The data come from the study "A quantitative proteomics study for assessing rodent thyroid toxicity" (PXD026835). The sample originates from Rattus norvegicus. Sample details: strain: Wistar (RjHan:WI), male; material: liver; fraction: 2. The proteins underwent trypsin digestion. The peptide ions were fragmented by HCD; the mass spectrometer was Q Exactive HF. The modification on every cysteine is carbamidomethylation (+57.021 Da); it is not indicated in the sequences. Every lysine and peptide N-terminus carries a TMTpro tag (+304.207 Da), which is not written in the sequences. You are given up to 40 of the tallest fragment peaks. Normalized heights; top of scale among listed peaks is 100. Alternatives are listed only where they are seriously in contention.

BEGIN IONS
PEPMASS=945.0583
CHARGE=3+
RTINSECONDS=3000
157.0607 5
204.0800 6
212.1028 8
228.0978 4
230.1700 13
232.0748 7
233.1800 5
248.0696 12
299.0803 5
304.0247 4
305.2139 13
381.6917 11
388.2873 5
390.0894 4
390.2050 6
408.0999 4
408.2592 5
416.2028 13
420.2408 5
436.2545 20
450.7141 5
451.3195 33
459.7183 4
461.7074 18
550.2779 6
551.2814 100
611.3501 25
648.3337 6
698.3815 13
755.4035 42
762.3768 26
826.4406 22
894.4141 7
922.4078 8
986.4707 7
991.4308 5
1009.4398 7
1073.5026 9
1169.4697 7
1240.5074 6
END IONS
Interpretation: MDPNCSCATDGSCSCAGSCK (near certain, 99%)
Molecular formula: C95[13C]14H179N29[15N]4O42S6
Theoretical neutral mass: 2832.1561 Da
Matched intensity: 79%
Bonds covered: 15 of 19
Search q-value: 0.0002
Neutral mass: 2832.153 Da
Residues whose order the peaks leave open: T9-C13
Assignments: 204.08 int(CA-CO) | 212.10 int(PN) | 232.07 int(CA) | 248.07 int(CS) | 305.21 tag ion | 390.09 int(CSC-H2O) | 408.10 int(CSC) | 408.26 a1 | 436.25 b1 | 451.32 y1 | 551.28 b2 | 611.35 y2 | 648.33 b3 | 698.38 y3 | 755.40 y4 | 762.38 b4 | 826.44 y5 | 894.41 a5 | 922.41 b5 | 986.47 y6 | 991.43 b6-H2O | 1009.44 b6 | 1073.50 y7 | 1169.47 b7 | 1240.51 b8